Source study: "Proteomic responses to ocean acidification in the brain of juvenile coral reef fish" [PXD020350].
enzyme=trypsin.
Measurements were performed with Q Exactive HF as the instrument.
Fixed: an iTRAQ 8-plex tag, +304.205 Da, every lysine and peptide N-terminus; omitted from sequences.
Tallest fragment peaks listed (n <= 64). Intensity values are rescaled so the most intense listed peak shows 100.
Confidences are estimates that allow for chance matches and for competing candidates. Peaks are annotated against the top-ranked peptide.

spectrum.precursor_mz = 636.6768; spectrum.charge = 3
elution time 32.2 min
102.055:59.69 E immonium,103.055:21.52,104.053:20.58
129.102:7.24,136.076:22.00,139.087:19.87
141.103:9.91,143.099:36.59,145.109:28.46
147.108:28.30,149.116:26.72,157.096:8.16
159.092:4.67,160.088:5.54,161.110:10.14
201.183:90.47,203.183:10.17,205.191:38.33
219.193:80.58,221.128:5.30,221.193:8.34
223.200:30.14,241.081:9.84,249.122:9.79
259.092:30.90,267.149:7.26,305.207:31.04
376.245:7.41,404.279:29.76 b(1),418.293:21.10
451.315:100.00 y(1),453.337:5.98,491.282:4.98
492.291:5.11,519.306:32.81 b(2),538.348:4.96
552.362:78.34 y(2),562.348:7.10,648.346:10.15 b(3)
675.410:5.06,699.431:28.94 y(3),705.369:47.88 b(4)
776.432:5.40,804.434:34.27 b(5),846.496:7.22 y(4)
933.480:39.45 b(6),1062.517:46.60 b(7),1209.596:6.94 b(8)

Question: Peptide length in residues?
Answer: The peptide is 11 residues long.

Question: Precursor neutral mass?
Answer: 1907.009 Da, obtained as 3 × (m/z − 1.00728).

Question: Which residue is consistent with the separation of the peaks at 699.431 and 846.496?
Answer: The residue matching the gap of 147.065 is phenylalanine (F), residue mass 147.068.

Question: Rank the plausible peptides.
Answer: VDEGVEEFFTK (99%)

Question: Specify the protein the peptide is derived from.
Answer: Capping protein regulator and myosin 1 linker 2 (A0A3Q1FPG9), residues 1021 to 1031.

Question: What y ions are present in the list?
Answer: y1, y2, y3 and y4.

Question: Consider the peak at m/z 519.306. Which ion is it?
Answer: m/z 519.306 is identified as b(2), representing the first 2 residues (VD), charge 1+.